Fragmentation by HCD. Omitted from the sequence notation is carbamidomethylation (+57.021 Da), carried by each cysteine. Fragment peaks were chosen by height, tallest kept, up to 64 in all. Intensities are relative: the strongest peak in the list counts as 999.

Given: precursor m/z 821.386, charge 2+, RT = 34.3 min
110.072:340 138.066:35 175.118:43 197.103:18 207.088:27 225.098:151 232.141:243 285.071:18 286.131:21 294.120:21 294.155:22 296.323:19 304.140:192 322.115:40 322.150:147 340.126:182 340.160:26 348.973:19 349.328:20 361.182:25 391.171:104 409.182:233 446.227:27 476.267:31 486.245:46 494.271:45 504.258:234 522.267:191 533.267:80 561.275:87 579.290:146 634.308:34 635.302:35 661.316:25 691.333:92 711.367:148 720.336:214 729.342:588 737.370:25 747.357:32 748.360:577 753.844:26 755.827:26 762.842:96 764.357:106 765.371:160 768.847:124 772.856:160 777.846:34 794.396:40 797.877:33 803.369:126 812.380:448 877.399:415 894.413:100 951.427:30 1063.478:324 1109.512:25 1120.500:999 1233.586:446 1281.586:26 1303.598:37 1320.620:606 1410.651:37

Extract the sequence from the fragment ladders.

Precursor record: m/z 821.386 | charge 2+ | neutral mass 1640.757 Da.

y series (read from the C-terminus; start 19.018, water plus a proton):
y1 175.118: +156.100 = R
y2 232.141: +57.023 = G
y3 361.182: +129.041 = E
y5 533.267: +172.085 = a gap, perhaps A + T
y6 634.308: +101.041 = T
y7 691.333: +57.025 = G
y8 748.360: +57.027 = G
y9 877.399: +129.039 = E
y10 1063.478: +186.079 = W
y11 1120.500: +57.022 = G
y12 1233.586: +113.086 = L/I
y13 1320.620: +87.034 = S
Final y -> MH+: 321.14 = an unresolved gap

b series | from N-terminus | start H+ (1.007):
b? 322.150: +321.143 = an unresolved gap
b? 409.182: +87.032 = S
b? 522.267: +113.085 = L/I
b? 579.290: +57.023 = G
b? 765.371: +186.081 = W
b? 894.413: +129.042 = E
b? 951.427: +57.014 = G
b? 1109.512: +158.085 = a gap, perhaps A + S, or G + T
b? 1281.586: +172.074 = a gap, perhaps A + T
From the last b ion to the whole peptide (MH+, less water): 342.17 = a gap, perhaps R + W

These singly charged ions give only part of the sequence: (321.143 Da)SLGWEGGT(172.074 Da)EGR. Leu and Ile weigh the same, so both are written L.

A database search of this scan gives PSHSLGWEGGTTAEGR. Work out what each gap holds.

PSH weighs 321.144, for the gap of 321.143.
TA weighs 172.085, for the gap of 172.074.
Calculated mass 1640.754 Da; observed 1640.757 Da.

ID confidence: very high, 99%
Interpreted peaks: 1120.500 y11, 1320.620 y13, 729.342 y14(2+), 748.360 y8, 812.380 parent-H2O(2+), 1233.586 y12, 877.399 y9, 110.072 imm H, 1063.478 y10, 232.141 y2, 504.258 b5-H2O, 409.182 b4, 720.336 y14-H2O(2+), 304.140 b3-H2O, 522.267 b5, 765.371 b7, 772.856 y15(2+), 225.098 internal SH, 322.150 b3, 579.290 b6, 391.171 b4-H2O, 894.413 b8, 691.333 y7, 561.275 b6-H2O, 533.267 y5, 494.271 a5, 175.118 y1, 1303.598 y13-NH3, 634.308 y6, 747.357 b7-H2O, 951.427 b9, 207.088 internal SH-H2O, 1281.586 b13, 1109.512 b11, 361.182 y3, 737.370 a7, 294.155 a3, 197.103 internal SH-CO